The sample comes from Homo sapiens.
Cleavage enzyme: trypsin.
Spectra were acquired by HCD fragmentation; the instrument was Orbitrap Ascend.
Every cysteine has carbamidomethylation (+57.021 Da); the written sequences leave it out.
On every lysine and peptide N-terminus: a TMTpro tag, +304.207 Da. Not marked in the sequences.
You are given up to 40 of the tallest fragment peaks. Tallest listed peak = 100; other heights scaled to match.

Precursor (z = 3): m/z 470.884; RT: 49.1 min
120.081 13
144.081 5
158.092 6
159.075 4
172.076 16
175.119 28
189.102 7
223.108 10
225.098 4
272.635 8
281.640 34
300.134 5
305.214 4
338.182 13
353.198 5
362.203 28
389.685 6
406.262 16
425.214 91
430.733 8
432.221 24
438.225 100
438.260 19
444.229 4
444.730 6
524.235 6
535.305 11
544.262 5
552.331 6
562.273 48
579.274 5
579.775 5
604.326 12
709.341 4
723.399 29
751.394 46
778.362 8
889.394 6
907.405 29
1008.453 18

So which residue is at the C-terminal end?
Arginine, i.e. R.

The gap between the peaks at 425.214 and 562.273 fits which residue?
Taking the difference yields 137.059, in agreement with histidine (H), residue mass 137.059.

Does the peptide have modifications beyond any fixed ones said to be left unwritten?
Yes, this peptide has phosphorylation on S3.

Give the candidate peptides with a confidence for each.
TES[+79.9663]FHSYR
Estimated probability: 0.99

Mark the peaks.
120.081 [F immonium], 158.092 [y1-NH3], 175.119 [y1], 225.098 [int. HS], 272.635 [y4-H2O^2+], 281.640 [y4^2+], 305.214 [tag ion], 338.182 [y2], 389.685 [y6-H3PO4^2+], 406.262 [b1], 425.214 [y3], 438.225 [precursor-H3PO4^3+], 444.730 [b5-H3PO4^2+], 535.305 [b2], 544.262 [y4-H2O], 562.273 [y4], 604.326 [b3-H3PO4], 709.341 [y5], 751.394 [b4-H3PO4], 778.362 [y6-H3PO4], 907.405 [y7-H3PO4]

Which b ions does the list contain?
b1 and b2.

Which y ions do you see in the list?
y1, y2, y3, y4 and y5.